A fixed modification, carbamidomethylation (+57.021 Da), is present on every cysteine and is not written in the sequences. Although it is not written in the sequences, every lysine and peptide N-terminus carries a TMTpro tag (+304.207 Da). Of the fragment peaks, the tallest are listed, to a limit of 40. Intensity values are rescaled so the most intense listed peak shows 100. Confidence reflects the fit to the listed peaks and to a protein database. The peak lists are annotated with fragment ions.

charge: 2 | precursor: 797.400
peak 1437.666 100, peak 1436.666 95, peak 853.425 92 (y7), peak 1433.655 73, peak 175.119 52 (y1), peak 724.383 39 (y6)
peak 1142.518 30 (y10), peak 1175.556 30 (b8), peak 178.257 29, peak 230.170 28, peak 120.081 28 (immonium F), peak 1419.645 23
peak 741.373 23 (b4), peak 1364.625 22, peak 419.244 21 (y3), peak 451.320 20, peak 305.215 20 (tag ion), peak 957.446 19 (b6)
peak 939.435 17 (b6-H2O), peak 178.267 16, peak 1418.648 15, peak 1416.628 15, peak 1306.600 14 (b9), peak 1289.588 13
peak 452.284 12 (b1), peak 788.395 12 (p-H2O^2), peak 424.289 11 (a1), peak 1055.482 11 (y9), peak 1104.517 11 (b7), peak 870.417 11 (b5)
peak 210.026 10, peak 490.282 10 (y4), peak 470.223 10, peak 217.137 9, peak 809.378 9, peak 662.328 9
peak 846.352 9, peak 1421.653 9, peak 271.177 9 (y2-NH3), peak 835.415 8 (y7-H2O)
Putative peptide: FSSDESFAMIR (prob. 99%)
Molecular formula: C64[13C]7H109N15[15N]2O22S | Share of listed intensity explained: 48% | Bond coverage: 9 of 10 | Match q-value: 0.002 | Source protein: Succinyl-CoA:3-ketoacid coenzyme A transferase 1, mitochondrial (Oxct1, Q9D0K2) | Organism: Mus musculus | Peptide ends: one end was not made by the enzyme | Residues the ladder does not order: S3-D4

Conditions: The sample is from Mus musculus. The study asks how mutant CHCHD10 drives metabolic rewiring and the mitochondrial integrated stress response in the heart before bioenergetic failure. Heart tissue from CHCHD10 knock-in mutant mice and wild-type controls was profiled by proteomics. Conditions of this sample: material: heart. The protein sample was treated with trypsin for digestion. Precursors were fragmented using HCD; instrument: Orbitrap Fusion Lumos.